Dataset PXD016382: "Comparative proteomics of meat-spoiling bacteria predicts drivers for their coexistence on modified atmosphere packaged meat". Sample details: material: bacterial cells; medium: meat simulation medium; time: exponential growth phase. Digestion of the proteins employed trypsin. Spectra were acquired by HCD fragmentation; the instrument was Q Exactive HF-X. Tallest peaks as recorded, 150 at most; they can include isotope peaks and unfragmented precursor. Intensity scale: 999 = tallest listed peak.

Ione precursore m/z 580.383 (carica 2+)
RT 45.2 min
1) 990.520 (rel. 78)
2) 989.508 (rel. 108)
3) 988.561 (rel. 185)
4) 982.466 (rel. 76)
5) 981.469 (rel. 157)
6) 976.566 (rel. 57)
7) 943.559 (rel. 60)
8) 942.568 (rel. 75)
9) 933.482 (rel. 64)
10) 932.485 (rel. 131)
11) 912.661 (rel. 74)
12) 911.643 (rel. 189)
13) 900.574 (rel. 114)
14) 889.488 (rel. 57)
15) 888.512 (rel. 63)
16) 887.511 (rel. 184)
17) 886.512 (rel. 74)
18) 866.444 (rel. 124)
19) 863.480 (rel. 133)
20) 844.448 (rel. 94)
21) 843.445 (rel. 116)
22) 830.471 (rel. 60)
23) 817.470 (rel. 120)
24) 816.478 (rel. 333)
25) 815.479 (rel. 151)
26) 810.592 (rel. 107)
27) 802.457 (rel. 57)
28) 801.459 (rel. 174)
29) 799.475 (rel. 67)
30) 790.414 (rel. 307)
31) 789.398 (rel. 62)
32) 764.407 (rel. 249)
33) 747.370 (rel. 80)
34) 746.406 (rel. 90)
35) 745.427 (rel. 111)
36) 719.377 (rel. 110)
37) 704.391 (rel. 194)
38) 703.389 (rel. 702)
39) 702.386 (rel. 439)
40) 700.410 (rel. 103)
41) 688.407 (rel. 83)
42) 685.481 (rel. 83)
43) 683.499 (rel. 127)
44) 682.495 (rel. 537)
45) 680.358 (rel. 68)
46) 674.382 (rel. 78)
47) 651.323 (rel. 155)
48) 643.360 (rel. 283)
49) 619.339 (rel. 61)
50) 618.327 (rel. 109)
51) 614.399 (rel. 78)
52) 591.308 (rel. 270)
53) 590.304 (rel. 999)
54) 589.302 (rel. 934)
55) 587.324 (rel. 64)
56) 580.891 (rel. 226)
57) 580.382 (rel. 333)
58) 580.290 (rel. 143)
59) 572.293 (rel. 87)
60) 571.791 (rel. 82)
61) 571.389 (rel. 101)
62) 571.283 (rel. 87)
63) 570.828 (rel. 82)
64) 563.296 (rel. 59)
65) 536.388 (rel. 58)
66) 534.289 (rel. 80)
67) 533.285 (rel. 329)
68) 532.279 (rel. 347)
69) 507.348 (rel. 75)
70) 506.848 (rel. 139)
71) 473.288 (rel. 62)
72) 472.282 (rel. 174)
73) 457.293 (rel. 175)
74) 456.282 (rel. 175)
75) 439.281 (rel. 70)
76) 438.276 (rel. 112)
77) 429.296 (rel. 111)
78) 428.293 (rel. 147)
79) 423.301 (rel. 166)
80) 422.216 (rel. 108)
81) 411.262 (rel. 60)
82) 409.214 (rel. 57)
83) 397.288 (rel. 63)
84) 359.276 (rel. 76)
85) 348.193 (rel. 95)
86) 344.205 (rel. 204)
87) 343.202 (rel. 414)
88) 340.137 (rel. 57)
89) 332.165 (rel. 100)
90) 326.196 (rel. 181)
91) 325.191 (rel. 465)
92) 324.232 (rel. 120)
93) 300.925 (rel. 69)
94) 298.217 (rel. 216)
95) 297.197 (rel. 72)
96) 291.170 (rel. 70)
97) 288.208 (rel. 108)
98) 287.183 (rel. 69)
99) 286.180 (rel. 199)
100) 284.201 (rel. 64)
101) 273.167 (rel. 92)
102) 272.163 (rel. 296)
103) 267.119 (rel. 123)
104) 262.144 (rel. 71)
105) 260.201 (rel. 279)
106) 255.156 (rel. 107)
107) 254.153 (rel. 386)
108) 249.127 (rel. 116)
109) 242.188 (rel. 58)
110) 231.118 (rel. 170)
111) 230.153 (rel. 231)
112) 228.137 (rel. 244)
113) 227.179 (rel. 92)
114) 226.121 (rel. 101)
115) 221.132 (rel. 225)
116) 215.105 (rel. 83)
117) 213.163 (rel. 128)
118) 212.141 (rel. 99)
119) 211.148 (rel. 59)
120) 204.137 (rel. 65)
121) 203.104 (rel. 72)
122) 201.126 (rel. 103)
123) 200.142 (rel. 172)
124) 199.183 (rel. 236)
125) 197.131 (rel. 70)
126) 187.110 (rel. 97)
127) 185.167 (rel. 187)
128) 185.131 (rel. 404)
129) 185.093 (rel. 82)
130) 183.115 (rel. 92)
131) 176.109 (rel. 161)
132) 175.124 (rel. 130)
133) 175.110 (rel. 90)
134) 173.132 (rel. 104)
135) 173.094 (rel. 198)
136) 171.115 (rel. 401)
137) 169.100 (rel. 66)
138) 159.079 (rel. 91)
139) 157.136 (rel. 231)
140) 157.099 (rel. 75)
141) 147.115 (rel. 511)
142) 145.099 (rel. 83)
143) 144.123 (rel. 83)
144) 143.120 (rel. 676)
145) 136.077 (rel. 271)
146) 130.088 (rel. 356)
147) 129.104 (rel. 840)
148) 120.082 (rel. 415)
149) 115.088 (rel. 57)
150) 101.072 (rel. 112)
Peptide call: FTTKPIIVLK
Confidence: probable, 90%
Modified residues: none
Theoretical neutral mass: 1158.7376 Da
Intensity explained: 19%
Backbone bonds with an ion: 7 of 9
Order taken from the database: P5-I6, I7-V8
Peak labels: y_1-H2O 129.104; y_6 682.495; y_1 147.115; imm F 120.082; y_1-NH3 130.088; precursor++ 580.382; y_2 260.201; a_2 221.132; y_8 911.643; b_2-H2O 231.118; y_9++ 506.848; y_6 isotope 683.499; b_2 249.127; b_8 900.574; y_7 810.592; b_3-H2O 332.165; b_6 688.407; y_9++ isotope 507.348; y_7-NH3++ 397.288; y_2-H2O 242.188
Likely interfering peptide: GITALIGPSGSGK (2+), giving b_2 171.115; y_2 204.137; b_3 272.163; y_3 291.170; b_4 343.202; y_4 348.193; y_6 532.279; y_7 589.302; y_8 702.386; y_9 815.479; y_10 886.512